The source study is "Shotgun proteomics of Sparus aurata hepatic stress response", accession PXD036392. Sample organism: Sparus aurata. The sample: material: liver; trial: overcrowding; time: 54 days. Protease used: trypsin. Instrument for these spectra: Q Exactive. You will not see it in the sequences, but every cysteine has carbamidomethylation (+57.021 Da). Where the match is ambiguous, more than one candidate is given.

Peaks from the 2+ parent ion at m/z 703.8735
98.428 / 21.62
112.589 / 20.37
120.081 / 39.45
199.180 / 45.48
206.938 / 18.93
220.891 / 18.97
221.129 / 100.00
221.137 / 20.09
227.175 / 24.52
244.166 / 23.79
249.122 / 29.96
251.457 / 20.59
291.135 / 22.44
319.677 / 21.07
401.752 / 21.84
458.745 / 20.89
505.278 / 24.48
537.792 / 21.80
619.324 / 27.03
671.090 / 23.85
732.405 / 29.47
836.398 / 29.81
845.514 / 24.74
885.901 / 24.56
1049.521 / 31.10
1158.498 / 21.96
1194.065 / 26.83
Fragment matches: y(5) = 505.278, y(6) = 619.324, y(7) = 732.405, y(10) = 1049.521, b(2) = 227.175, y(9)-H2O 2+ = 458.745, a(2) = 199.180
Peptide: LIMDTTLNGAVMK
Reliability: 0.90
Modified residues: none
Elemental formula: C60H107N15O19S2
Matched intensity: 27%
Backbone bonds with an ion: 5 of 12
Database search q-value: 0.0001
Protein match: 15-hydroxyprostaglandin dehydrogenase [NAD(+)] (hpgd, A0A671U0X7)
Taxon: Sparus aurata
Observed mass: 1405.732 Da
Order not fixed by the main ion series: D4-T6, G9-K13